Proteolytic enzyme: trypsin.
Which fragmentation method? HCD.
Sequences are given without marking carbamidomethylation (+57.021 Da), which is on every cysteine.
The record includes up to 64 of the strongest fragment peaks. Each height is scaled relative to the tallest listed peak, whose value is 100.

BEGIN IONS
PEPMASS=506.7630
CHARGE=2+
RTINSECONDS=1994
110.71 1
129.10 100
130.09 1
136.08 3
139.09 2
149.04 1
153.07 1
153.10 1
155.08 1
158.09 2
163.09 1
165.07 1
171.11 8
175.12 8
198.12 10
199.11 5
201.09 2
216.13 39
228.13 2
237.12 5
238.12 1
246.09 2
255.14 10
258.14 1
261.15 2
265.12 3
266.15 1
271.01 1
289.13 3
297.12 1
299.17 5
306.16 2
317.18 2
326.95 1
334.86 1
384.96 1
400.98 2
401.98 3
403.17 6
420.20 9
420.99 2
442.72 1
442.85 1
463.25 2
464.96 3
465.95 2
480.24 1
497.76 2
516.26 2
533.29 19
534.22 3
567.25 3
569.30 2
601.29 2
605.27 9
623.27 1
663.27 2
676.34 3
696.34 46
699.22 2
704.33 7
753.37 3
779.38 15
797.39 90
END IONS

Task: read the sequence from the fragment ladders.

The precursor has m/z 506.7630 and charge 2+, which gives a neutral mass of 1011.511 Da.

y ladder as read from the C-terminus, with water plus a proton (19.018) as the base:
y1 175.12: +156.10 = R
y2 306.16: +131.04 = M
y3 420.20: +114.04 = N
y4 533.29: +113.09 = L/I
y5 696.34: +163.05 = Y
y6 797.39: +101.05 = T
What remains between the final y ion and the whole peptide (MH+)? 215.13 = a gap that could be K + S

b series (read from the N-terminus; start 1.007, a proton):
b2 216.13: +215.12 = a gap that could be K + S
b3 317.18: +101.05 = T
b4 480.24: +163.06 = Y

Result: [215.12 Da]TYLNMR, incomplete where a mass is shown. Any L could be I.

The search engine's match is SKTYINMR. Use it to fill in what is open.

215.12 = SK (calculated 215.127)
Total: 1011.517 Da calculated, 1011.511 Da from the precursor.

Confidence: confident
Interpreted peaks: {"136.08": "Y immonium", "158.09": "y_1-NH3", "175.12": "y_1", "198.12": "b_2-H2O", "199.11": "b_2-NH3", "216.13": "b_2", "228.13": "int. IN", "237.12": "int. TY-CO", "246.09": "int. NM", "265.12": "int. TY", "289.13": "y_2-NH3", "299.17": "b_3-H2O", "306.16": "y_2", "317.18": "b_3", "403.17": "y_3-NH3", "420.20": "y_3", "463.25": "y_7++", "480.24": "b_4", "497.76": "precursor-H2O++", "516.26": "y_4-NH3", "533.29": "y_4", "696.34": "y_5", "779.38": "y_6-H2O", "797.39": "y_6"}